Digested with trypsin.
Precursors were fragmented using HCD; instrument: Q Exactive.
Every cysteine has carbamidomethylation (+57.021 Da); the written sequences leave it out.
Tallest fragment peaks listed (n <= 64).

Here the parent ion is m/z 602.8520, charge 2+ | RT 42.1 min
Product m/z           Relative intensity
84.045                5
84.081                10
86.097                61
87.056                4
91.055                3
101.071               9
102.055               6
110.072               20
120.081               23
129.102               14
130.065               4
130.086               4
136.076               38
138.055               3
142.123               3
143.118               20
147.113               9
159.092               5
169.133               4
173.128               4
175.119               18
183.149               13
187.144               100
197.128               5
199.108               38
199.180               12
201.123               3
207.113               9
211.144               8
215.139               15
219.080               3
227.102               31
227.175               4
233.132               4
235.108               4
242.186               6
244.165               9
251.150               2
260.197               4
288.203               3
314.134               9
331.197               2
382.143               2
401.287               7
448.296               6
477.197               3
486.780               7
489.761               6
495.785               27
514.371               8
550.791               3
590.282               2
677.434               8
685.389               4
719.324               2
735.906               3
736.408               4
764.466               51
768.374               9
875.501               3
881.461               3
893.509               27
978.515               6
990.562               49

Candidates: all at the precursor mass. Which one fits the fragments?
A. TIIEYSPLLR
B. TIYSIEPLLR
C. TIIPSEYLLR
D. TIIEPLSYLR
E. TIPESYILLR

E, which is TIPESYILLR.

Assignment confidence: 0.99
Peaks accounted for: [(84.05, "E-H2O immonium"), (86.10, "L/I immonium"), (102.06, "E immonium"), (136.08, "Y immonium"), (175.12, "y1"), (183.15, "int(IP-CO)"), (187.14, "a2"), (197.13, "b2-H2O"), (199.11, "int(PE-CO)"), (199.18, "int(IL-CO)"), (211.14, "int(IP)"), (215.14, "b2"), (227.10, "int(PE)"), (227.18, "int(IL)"), (288.20, "y2"), (314.13, "int(PES)"), (401.29, "y3"), (477.20, "int(PESY)"), (486.78, "y8-H2O 2+"), (495.79, "y8 2+"), (514.37, "y4"), (590.28, "int(PESYI)"), (677.43, "y5"), (764.47, "y6"), (875.50, "y7-H2O"), (893.51, "y7"), (990.56, "y8")]